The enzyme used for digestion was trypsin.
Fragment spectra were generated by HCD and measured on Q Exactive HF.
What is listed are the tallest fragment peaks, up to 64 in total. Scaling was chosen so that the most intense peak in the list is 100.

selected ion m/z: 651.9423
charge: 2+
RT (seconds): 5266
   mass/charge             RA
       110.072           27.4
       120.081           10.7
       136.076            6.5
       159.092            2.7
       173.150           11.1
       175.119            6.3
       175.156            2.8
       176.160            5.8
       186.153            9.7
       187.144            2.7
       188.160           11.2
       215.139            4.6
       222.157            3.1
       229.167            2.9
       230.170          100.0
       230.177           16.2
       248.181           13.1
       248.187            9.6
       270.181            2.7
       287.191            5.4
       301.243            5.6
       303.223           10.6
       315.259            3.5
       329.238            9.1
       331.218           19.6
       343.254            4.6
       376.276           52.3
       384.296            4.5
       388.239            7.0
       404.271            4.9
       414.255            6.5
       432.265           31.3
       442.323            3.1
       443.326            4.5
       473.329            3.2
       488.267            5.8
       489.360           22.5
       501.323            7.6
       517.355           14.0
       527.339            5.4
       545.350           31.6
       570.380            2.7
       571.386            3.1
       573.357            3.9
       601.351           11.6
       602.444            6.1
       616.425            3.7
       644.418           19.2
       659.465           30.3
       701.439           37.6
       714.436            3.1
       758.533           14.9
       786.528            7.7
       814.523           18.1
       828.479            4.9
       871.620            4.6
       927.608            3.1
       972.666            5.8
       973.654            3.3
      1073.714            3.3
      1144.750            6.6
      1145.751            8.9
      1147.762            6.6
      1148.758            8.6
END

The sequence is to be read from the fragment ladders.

The precursor m/z of 651.9423 at charge 2+ translates to a neutral mass of 1301.870 Da.

The y ions, taken from the C-terminus, build up from water plus a proton (19.018):
y1 376.276: +357.258 = K(+229.16)
y2 489.360: +113.084 = L/I
y3 602.444: +113.084 = L/I
y4 659.465: +57.021 = G
y5 758.533: +99.068 = V
y6 871.620: +113.087 = L/I
y7 972.666: +101.046 = T
Between the last y ion and the whole peptide (MH+): 330.21 = T with the terminal +229.16

b ions: N-terminus first, starting mass one proton (1.007):
b1 331.218: +330.211 = T with the terminal +229.16
b2 432.265: +101.047 = T
b3 545.350: +113.085 = L/I
b4 644.418: +99.068 = V
b5 701.439: +57.021 = G
b6 814.523: +113.084 = L/I
b7 927.608: +113.085 = L/I
Subtracting water and the last b ion from MH+: 357.26 = K(+229.16)

The peptide matched here is [TMT6plex]-TTLVGIIK[TMT6plex]; its mass is calculated as 1301.869 Da. Telling L from I takes more than these masses.

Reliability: very high, 99%
Fragment ions:
230.170	cleaved tag
376.276	y1
701.439	b5
545.350	b3
432.265	b2
659.465	y4
489.360	y2
331.218	b1
644.418	b4
814.523	b6
758.533	y5
517.355	a3
303.223	a1
786.528	a6
414.255	b2-H2O
602.444	y3
972.666	y7
527.339	b3-H2O
404.271	a2
871.620	y6
215.139	internal TL
616.425	a4
927.608	b7
270.181	internal LVG
187.144	internal TL-CO